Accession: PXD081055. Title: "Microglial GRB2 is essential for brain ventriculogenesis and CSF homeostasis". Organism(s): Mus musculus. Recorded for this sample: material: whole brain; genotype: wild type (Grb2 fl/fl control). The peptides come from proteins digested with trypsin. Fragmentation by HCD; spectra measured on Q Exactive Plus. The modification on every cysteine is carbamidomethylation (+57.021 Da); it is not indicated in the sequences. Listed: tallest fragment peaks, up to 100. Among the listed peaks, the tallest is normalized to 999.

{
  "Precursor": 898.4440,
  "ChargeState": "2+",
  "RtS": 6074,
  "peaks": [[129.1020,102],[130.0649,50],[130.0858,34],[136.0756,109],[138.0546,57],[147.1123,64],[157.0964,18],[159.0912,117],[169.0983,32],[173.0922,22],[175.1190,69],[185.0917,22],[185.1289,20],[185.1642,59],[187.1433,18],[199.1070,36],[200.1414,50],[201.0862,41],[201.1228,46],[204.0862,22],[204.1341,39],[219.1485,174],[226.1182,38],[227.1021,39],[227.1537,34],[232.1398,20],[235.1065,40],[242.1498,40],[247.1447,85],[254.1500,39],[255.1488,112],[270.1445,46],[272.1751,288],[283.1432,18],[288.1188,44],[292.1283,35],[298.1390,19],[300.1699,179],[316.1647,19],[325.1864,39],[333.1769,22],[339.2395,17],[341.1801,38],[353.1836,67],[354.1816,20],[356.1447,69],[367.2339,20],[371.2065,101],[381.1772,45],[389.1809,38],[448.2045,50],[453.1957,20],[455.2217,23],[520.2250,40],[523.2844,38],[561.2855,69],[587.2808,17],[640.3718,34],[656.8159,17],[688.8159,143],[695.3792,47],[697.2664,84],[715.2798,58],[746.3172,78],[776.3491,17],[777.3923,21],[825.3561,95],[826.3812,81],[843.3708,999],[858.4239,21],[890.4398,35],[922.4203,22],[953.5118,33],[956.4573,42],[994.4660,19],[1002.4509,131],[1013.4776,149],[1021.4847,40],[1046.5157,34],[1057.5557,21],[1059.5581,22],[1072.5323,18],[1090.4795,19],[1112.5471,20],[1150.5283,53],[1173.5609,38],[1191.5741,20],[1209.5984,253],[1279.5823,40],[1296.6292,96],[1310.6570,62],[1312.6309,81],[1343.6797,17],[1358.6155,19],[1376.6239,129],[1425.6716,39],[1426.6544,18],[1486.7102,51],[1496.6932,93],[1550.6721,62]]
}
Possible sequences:
- WLAESPVGLPPEEEDK 99%
Modified residues: none; Monoisotopic mass: 1794.8676 Da; Precursor error: +3.3 ppm; Share of listed intensity explained: 51%; Bonds covered: 11 of 15; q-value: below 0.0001; Source protein: Microtubule-associated protein 1A (Map1a, Q9QYR6); Neutral mass: 1794.873 Da
Marked peaks: y7 at 843.3708, a2 at 272.1751, y11 at 1209.5984, b2 at 300.1699, y9 at 1013.4776, immonium W at 159.0912, y1-H2O at 129.1020, b3 at 371.2065, y12 at 1296.6292, y7-H2O at 825.3561, int. PPEEED at 697.2664, y6 at 746.3172, int. PEE at 356.1447, y1 at 147.1123, int. AES at 288.1188, y8 at 956.4573, int. AE at 201.0862, y4 at 520.2250, int. PE at 227.1021, int. PVG at 254.1500, y13 at 1425.6716, int. SPVG at 341.1801, int. PE-CO at 199.1070, y1-NH3 at 130.0858, b9 at 953.5118, int. AE-CO at 173.0922, int. SP at 185.0917, int. LA at 185.1289, int. PPEE at 453.1957, y10 at 1112.5471, int. PVGL at 367.2339, int. VG at 157.0964, b5 at 587.2808